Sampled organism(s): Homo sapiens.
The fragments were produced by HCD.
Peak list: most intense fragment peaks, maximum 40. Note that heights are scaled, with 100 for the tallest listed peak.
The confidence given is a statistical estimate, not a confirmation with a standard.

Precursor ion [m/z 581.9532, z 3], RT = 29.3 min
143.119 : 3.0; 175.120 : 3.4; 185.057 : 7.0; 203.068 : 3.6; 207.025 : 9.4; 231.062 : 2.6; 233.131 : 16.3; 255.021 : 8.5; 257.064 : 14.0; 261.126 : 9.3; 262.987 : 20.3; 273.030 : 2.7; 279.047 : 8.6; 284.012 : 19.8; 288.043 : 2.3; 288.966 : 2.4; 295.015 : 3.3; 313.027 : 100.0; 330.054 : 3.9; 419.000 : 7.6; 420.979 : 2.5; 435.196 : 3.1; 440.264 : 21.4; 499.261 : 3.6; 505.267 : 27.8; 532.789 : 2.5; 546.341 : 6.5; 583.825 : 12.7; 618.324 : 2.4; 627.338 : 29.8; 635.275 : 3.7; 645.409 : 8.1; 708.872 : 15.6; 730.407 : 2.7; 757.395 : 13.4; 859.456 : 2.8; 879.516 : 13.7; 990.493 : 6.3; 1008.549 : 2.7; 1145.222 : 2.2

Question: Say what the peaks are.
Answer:
  175.120 y1
  546.341 y5
  645.409 y6
  879.516 y8
  440.264 y8^2+
  583.825 y11^2+
  627.338 y12^2+
  708.872 y13^2+
  757.395 y14^2+
  505.267 y14^3+
  231.062 b2
  618.324 y12-18^2+
  203.068 a2
  635.275 int(PYSSAE)

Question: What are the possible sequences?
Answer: DDPYSSAEPHVSGVKR
ID confidence: high